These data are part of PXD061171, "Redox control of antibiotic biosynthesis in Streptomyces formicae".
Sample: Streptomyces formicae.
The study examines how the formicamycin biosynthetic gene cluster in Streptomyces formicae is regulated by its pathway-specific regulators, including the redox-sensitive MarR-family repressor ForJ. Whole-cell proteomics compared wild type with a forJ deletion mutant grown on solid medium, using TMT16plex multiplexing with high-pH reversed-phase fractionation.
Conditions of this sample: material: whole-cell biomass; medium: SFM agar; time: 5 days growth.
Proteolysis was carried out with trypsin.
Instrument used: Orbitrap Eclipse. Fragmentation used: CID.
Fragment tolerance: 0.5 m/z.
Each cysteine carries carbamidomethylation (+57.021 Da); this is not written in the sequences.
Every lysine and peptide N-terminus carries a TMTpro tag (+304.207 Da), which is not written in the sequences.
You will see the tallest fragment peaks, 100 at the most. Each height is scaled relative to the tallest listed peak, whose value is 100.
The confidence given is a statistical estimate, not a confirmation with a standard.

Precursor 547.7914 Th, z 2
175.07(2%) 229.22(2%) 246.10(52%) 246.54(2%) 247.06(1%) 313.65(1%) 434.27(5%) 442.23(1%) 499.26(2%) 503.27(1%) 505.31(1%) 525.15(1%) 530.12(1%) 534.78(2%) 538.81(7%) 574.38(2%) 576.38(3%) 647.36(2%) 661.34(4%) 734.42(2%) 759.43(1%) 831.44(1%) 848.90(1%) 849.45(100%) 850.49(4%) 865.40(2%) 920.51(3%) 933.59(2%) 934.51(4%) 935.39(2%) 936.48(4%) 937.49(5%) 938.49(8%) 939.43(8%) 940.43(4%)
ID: EAAASDAR (prob. 98%)
Modifications: only the fixed ones
From protein: N-carbamoylputrescine amidase (KY5_6137c, A0A291QI86)
Position in protein: 39-46
Observed mass: 1093.568 Da
Residues whose order the peaks leave open: none
Interpreted peaks:
- 229.22: y2-NH3
- 246.10: y2
- 434.27: b1
- 505.31: b2
- 538.81: parent-H2O++
- 576.38: b3
- 647.36: b4
- 661.34: y7
- 734.42: b5
- 831.44: b6-H2O
- 849.45: b6
- 850.49: b6 13C
- 920.51: b7